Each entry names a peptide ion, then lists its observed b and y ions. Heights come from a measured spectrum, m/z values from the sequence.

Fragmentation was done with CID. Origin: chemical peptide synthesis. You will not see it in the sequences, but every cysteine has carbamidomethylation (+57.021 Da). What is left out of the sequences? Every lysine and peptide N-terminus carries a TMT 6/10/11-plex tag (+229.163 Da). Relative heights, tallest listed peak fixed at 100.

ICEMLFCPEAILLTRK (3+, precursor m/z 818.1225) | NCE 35
{343.254, 10} = b1
{373.758, 2} = y4++
{376.276, 37} = y1
{430.300, 4} = y5++
{486.842, 2} = y6++
{503.285, 4} = b2
{522.361, 15} = y7++
{532.377, 4} = y2
{586.882, 12} = y8++
{632.328, 13} = b3
{633.424, 10} = y3
{635.408, 21} = y9++
{715.424, 23} = y10++
{746.509, 12} = y4
{763.368, 19} = b4
{788.958, 100} = y11++
{845.500, 6} = y12++
{859.593, 6} = y5
{876.452, 23} = b5
{911.020, 17} = y13++
{972.677, 4} = y6
{975.541, 12} = y14++
{1023.520, 15} = b6
{1039.046, 12} = b15++
{1043.714, 6} = y7
{1055.557, 31} = y15++
{1172.756, 2} = y8
{1183.551, 13} = b7
{1269.809, 8} = y9
{1280.604, 4} = b8
{1409.646, 4} = b9
{1429.840, 4} = y10
{1480.684, 12} = b10
{1576.908, 2} = y11

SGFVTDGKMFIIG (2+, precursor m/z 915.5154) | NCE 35
{317.202, 2} = b1
{374.224, 3} = b2
{497.801, 2} = y7++
{521.292, 8} = b3
{555.315, 3} = y8++
{620.361, 10} = b4
{625.861, 12} = b8++
{655.373, 2} = y10++
{691.381, 15} = b9++
{721.408, 3} = b5
{728.907, 15} = y11++
{757.418, 8} = y12++
{764.915, 81} = b10++
{821.457, 100} = b11++
{836.435, 60} = b6
{877.999, 73} = b12++
{893.457, 23} = b7
{994.596, 38} = y7
{1109.623, 5} = y8
{1210.670, 7} = y9
{1250.714, 2} = b8
{1309.739, 2} = y10
{1456.807, 1} = y11
{1513.829, 2} = y12
{1528.823, 1} = b10

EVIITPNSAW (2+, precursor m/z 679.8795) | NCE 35
{205.097, 6} = y1
{276.134, 6} = y2
{359.213, 6} = b1
{458.281, 20} = b2
{477.209, 3} = y4
{571.365, 86} = b3
{574.262, 60} = y5
{684.449, 54} = b4
{785.497, 100} = b5
{788.394, 20} = y7
{901.478, 6} = y8
{996.593, 3} = b7
{1083.625, 11} = b8
{1154.662, 29} = b9

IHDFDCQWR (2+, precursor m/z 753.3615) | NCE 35
{343.254, 18} = b1
{361.198, 3} = y2
{429.221, 4} = b5++
{480.313, 10} = b2
{489.257, 4} = y3
{509.237, 2} = b6++
{513.709, 1} = y7++
{573.266, 8} = b7++
{582.238, 17} = y8++
{595.340, 81} = b3
{649.287, 100} = y4
{666.306, 4} = b8++
{742.409, 6} = b4
{764.314, 6} = y5
{857.435, 78} = b5
{911.383, 90} = y6
{1017.466, 4} = b6
{1026.410, 18} = y7
{1145.525, 10} = b7
{1163.469, 46} = y8
{1331.604, 8} = b8

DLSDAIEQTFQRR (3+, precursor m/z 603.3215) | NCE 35
{175.119, 3} = y1
{230.143, 4} = y3++
{331.220, 1} = y2
{345.197, 12} = b1
{354.201, 2} = y5++
{418.230, 46} = y6++
{458.281, 5} = b2
{459.279, 2} = y3
{482.752, 4} = y7++
{539.294, 2} = y8++
{545.313, 5} = b3
{574.812, 100} = y9++
{632.326, 3} = y10++
{660.340, 86} = b4
{675.842, 6} = y11++
{707.395, 2} = y5
{731.377, 57} = b5
{732.384, 36} = y12++
{817.423, 41} = b12++
{835.453, 2} = y6
{844.461, 24} = b6
{964.496, 1} = y7
{973.504, 23} = b7
{1101.562, 2} = b8

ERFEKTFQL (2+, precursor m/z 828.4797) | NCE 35
{359.213, 3} = b1
{515.314, 4} = b2
{574.845, 9} = b5++
{625.369, 7} = b6++
{649.377, 30} = y8++
{662.382, 3} = b3
{698.903, 29} = b7++
{762.932, 100} = b8++
{791.425, 16} = b4
{865.534, 19} = y5
{994.577, 3} = y6
{1141.646, 8} = y7
{1148.683, 1} = b5
{1297.747, 2} = y8
{1396.799, 3} = b7

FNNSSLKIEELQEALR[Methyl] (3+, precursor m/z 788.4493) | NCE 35
{302.219, 4} = y2
{315.682, 5} = y5++
{372.224, 9} = y6++
{373.256, 22} = y3
{377.239, 14} = b1
{491.282, 12} = b2
{501.267, 3} = y8++
{502.298, 6} = y4
{557.809, 2} = y9++
{605.324, 14} = b3
{625.369, 80} = b7++
{630.357, 11} = y5
{681.911, 49} = b8++
{692.357, 11} = b4
{736.438, 24} = y10++
{743.441, 35} = y6
{746.432, 100} = b9++
{779.389, 27} = b5
{810.953, 81} = b10++
{836.496, 13} = y12++
{867.496, 43} = b11++
{872.484, 30} = y7
{880.012, 11} = y13++
{892.473, 13} = b6
{931.525, 50} = b12++
{937.033, 11} = y14++
{994.055, 18} = y15++
{996.046, 36} = b13++
{1001.526, 27} = y8
{1031.565, 97} = b14++
{1088.107, 17} = b15++
{1114.610, 18} = y9
{1249.730, 1} = b7
{1362.815, 1} = b8
{1471.868, 1} = y10

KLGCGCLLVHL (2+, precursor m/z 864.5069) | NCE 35
{269.161, 8} = y2
{368.229, 3} = y3
{481.313, 2} = y4
{567.812, 6} = b6++
{587.428, 5} = b1
{624.354, 22} = b7++
{680.896, 69} = b8++
{700.512, 3} = b2
{730.430, 100} = b9++
{757.534, 2} = b3
{798.960, 82} = b10++
{811.449, 1} = y7
{974.586, 1} = b5
{1028.502, 2} = y9
{1134.616, 2} = b6
{1141.586, 3} = y10
{1247.700, 5} = b7
{1360.785, 14} = b8
{1459.853, 33} = b9

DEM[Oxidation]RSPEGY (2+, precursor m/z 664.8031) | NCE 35
{239.103, 3} = y2
{345.197, 52} = b1
{368.145, 1} = y3
{389.192, 10} = b4++
{432.708, 10} = b5++
{465.198, 24} = y4
{474.240, 53} = b2
{481.234, 3} = b6++
{492.708, 1} = y8++
{545.755, 100} = b7++
{552.230, 23} = y5
{574.266, 29} = b8++
{621.275, 9} = b3
{708.331, 5} = y6
{777.376, 9} = b4
{855.367, 31} = y7
{864.408, 7} = b5
{984.409, 30} = y8
{1090.504, 2} = b7

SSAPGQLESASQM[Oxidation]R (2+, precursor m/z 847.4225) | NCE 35
{404.234, 33} = b2
{475.271, 100} = b3
{695.314, 33} = y6
{999.531, 67} = b8
{1219.574, 100} = y11

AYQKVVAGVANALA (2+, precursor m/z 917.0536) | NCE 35
{301.207, 2} = b1
{464.271, 2} = b2
{609.884, 8} = b7++
{615.346, 4} = y7
{621.393, 2} = y11++
{638.395, 19} = b8++
{685.422, 4} = y12++
{686.383, 6} = y8
{687.929, 25} = b9++
{723.448, 35} = b10++
{766.954, 6} = y13++
{780.469, 29} = b11++
{785.452, 6} = y9
{815.988, 100} = b12++
{872.530, 100} = b13++
{884.520, 46} = y10
{949.587, 2} = b4
{1048.656, 4} = b5
{1147.724, 10} = b6
{1218.761, 12} = b7
{1275.782, 2} = b8
{1374.851, 4} = b9
{1445.888, 2} = b10